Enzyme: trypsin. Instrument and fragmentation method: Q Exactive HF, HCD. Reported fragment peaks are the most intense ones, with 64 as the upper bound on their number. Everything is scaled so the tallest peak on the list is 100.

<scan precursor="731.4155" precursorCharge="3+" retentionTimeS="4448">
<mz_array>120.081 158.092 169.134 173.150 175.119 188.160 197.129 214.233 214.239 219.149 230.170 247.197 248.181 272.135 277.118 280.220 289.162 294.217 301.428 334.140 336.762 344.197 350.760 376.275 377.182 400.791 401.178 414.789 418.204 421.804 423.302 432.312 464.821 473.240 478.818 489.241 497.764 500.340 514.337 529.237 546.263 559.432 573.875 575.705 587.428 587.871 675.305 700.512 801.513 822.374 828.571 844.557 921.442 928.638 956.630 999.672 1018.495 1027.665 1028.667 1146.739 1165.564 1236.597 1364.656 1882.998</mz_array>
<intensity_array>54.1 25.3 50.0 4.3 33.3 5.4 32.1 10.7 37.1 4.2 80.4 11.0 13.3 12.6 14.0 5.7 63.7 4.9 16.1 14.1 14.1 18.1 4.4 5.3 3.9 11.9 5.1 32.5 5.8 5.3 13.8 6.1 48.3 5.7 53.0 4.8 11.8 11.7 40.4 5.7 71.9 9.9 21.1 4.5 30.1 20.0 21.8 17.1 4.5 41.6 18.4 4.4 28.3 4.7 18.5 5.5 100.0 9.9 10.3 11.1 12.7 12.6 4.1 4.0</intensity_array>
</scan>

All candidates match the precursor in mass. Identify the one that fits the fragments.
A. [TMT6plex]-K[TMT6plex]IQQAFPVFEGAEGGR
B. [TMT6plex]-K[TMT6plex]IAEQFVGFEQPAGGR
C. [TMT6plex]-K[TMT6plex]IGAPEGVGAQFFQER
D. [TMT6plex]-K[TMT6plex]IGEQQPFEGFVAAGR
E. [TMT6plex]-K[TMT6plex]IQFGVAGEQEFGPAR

A: [TMT6plex]-K[TMT6plex]IQQAFPVFEGAEGGR.

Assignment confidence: 0.99
Ion assignments: 1018.495 -> y10; 230.170 -> cleaved tag; 546.263 -> y6; 289.162 -> y3; 120.081 -> immonium F; 478.818 -> b4++; 169.134 -> int(PV-CO); 822.374 -> y8; 514.337 -> b5++; 175.119 -> y1; 414.789 -> b3++; 197.129 -> int(PV); 587.428 -> b1; 921.442 -> y9; 158.092 -> y1-NH3; 675.305 -> y7; 587.871 -> b6++; 956.630 -> b4; 828.571 -> b3; 344.197 -> int(FPV); 700.512 -> b2; 334.140 -> int(FEG); 277.118 -> int(FE); 1165.564 -> y11; 1236.597 -> y12; 272.135 -> y3-NH3; 1028.667 -> b5 M+1; 1027.665 -> b5; 559.432 -> a1; 418.204 -> y4; 473.240 -> int(PVFE); 529.237 -> y6-NH3; 999.672 -> a5; 401.178 -> y4-NH3; 294.217 -> b1++; 489.241 -> y5; 928.638 -> a4; 350.760 -> b2++; 1364.656 -> y13